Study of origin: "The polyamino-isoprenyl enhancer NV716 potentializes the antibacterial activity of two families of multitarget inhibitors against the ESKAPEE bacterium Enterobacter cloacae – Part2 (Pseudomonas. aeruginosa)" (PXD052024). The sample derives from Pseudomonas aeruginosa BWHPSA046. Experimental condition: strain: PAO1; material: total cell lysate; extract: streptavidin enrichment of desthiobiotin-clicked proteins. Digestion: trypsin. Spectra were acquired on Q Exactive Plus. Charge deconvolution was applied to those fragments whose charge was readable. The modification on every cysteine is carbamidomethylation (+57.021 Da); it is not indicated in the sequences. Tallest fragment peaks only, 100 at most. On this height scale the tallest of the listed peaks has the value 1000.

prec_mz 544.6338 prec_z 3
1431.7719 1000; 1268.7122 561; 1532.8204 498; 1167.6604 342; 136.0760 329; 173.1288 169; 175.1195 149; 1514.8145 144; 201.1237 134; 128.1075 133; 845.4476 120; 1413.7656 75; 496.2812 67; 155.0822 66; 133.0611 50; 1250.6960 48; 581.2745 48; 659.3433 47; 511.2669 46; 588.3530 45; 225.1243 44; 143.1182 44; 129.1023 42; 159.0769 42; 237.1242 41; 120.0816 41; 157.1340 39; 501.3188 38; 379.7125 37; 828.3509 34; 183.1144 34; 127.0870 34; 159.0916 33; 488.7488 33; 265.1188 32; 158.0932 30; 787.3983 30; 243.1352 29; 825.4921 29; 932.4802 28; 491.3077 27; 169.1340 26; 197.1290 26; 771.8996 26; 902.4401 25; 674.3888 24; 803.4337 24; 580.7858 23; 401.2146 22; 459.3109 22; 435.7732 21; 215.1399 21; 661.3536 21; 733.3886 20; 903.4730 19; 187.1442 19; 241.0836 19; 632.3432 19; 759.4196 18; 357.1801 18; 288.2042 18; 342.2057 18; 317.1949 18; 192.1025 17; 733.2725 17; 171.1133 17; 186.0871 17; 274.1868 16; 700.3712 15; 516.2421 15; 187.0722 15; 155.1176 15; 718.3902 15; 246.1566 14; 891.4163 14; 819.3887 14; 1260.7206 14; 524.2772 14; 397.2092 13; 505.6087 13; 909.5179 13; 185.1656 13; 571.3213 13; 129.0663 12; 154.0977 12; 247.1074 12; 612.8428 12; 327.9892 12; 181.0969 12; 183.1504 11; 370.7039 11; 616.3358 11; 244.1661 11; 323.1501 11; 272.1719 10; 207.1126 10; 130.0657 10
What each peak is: Imm-Y = 136.0760; y1-NH3 = 158.0932; int. TG = 159.0769; int. PV-CO = 169.1340; a2 = 173.1288; y1 = 175.1195; b2-H2O = 183.1144; int. GE = 187.0722; int. PV = 197.1290; b2 = 201.1237; int. TY-CO = 237.1242; y2 = 246.1566; int. TY-H2O = 247.1074; int. TY = 265.1188; y3 = 317.1949; y5 = 501.3188; y8 = 825.4921; y11 = 1167.6604; y12-H2O = 1250.6960; y12 = 1268.7122; y13-H2O = 1413.7656; y13 = 1431.7719; y14-H2O = 1514.8145; y14 = 1532.8204
Ranking:
* VTYTGERPVQALAAR 99%
Modified residues: none
Formula: C71H118N22O22
Calculated monoisotopic mass: 1630.8791 Da
Precursor error: +0.3 ppm
Bonds covered: 9 of 14
From protein: Glutamate--cysteine ligase (gshA, Q9HTY6)
Protein positions: 309-323
Protein's organism: Pseudomonas aeruginosa
Observed mass: 1630.880 Da